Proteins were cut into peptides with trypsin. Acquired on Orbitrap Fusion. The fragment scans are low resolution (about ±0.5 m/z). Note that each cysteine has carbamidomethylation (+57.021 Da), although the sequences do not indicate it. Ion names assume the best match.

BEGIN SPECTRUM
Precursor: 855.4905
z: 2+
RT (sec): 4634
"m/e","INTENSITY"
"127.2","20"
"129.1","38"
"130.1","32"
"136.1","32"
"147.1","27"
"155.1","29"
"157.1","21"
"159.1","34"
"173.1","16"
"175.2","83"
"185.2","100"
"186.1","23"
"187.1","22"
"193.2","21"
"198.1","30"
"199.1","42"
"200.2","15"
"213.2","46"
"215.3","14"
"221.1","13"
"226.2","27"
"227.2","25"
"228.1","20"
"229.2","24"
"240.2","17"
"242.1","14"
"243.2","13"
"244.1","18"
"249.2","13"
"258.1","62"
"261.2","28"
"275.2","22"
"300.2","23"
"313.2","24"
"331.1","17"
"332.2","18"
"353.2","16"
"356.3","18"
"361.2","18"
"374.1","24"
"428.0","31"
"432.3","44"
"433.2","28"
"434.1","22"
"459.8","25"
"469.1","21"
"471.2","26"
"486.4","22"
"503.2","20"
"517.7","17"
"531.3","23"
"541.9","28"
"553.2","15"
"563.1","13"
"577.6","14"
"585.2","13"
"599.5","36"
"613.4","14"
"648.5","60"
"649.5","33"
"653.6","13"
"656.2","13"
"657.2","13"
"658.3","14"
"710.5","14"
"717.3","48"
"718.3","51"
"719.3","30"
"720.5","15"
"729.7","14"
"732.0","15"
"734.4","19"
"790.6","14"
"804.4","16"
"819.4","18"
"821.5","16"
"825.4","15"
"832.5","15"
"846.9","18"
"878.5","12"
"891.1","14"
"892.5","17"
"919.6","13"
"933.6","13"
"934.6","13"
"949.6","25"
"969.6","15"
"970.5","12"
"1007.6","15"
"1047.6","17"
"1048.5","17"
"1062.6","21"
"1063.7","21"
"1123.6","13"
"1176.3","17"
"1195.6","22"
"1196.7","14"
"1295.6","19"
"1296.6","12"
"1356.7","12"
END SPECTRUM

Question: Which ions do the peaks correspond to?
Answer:
- y5, 648.5
- b13^2, 718.3
- y1-H2O, 129.1
- y5+i, 649.5
- imm. Y, 136.1
- b2, 155.1
- y1, 147.1
- a3, 226.2
- b9, 949.6
- a5, 486.4
- y2, 275.2
- b10, 1062.6
- a2, 127.2
- y8, 969.6
- y7, 832.5
- b6, 613.4
- b8, 878.5
- y8+i, 970.5

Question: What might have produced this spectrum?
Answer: {"GPVFLVQHALPYLQK": "98%"}